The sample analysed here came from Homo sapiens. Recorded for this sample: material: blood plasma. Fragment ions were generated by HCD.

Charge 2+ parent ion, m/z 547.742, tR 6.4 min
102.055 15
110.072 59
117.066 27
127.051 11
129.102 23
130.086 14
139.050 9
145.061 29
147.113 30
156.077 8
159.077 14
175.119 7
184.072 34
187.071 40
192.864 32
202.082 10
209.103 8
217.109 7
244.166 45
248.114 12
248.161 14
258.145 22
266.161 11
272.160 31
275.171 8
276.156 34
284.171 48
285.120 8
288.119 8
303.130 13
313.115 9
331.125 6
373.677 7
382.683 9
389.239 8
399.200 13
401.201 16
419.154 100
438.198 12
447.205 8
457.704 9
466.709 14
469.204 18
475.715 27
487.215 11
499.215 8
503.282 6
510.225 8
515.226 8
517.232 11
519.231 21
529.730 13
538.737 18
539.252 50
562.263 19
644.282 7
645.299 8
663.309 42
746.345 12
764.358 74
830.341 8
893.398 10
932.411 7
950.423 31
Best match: GSGETTYDHK
Posterior probability: 0.99
Next best: none close
Cleavages seen: 9 of 9
Source protein: Apolipoprotein B-100 (APOB, P04114)
Location: 1406-1415
Precursor neutral mass: 1093.469 Da
Matched peaks:
- 102.06: imm(E)
- 110.07: imm(H)
- 117.07: a2
- 127.05: b2-H2O
- 129.10: y1-H2O
- 130.09: y1-NH3
- 145.06: b2
- 147.11: y1
- 159.08: int. GE-CO
- 184.07: b3-H2O
- 187.07: int. GE
- 202.08: b3
- 266.16: y2-H2O
- 284.17: y2
- 288.12: int. GET
- 303.13: a4
- 313.12: b4-H2O
- 331.13: b4
- 373.68: y6-H2O(2+)
- 382.68: y6(2+)
- 399.20: y3
- 438.20: y7-H2O(2+)
- 447.21: y7(2+)
- 466.71: y8-H2O(2+)
- 475.72: y8(2+)
- 510.23: y9-H2O(2+)
- 519.23: y9(2+)
- 538.74: p-H2O(2+)
- 562.26: y4
- 645.30: y5-H2O
- 663.31: y5
- 746.35: y6-H2O
- 764.36: y6
- 893.40: y7
- 932.41: y8-H2O
- 950.42: y8